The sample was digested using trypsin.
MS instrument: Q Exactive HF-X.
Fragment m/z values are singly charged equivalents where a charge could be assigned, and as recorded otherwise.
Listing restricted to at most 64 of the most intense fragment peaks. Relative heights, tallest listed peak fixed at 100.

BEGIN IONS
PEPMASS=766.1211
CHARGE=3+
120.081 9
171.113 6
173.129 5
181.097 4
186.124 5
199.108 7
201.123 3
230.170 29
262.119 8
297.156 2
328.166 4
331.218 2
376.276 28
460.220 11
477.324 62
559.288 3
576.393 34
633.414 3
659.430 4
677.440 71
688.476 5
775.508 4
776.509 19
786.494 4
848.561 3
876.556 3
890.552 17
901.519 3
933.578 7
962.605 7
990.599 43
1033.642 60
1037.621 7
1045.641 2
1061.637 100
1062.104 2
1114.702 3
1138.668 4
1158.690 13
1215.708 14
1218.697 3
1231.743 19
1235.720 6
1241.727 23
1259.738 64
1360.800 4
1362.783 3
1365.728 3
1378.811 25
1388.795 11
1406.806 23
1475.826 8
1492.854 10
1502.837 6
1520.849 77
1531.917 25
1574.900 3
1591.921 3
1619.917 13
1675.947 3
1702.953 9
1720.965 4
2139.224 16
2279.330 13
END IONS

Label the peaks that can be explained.
376.276: y1; 477.324: y2; 576.393: y3; 677.440: y4; 776.509: y5; 890.552: y6; 1037.621: y7; 1138.668: y8; 1235.720: y9; 331.218: b1; 688.476: b2; 775.508: b3; 876.556: b4; 933.578: b5; 990.599: b6; 1061.637: b7; 1158.690: b8; 1259.738: b9; 1406.806: b10; 1520.849: b11; 1619.917: b12; 1720.965: b13; 659.430: y4-H2O; 1218.697: y9-NH3; 1241.727: b9-H2O; 1388.795: b10-H2O; 1502.837: b11-H2O; 1702.953: b13-H2O; 901.519: b14-H2O^2+; 848.561: a4; 962.605: a6; 1033.642: a7; 1231.743: a9; 1378.811: a10; 1492.854: a11; 1591.921: a12; 171.113: internal-PT-CO; 173.129: internal-VT-CO; 181.097: internal-PT-H2O; 199.108: internal-PT; 201.123: internal-VT; 262.119: internal-FN; 460.220: internal-PTFN; 559.288: internal-PTFNV; 120.081: immonium F; 230.170: intact tag

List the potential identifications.
  [TMT6plex]-TK[TMT6plex]STGGAPTFNVTVTK[TMT6plex] 0.99

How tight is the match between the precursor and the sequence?
The calculated m/z is 766.1208, so the error is +0.3 ppm.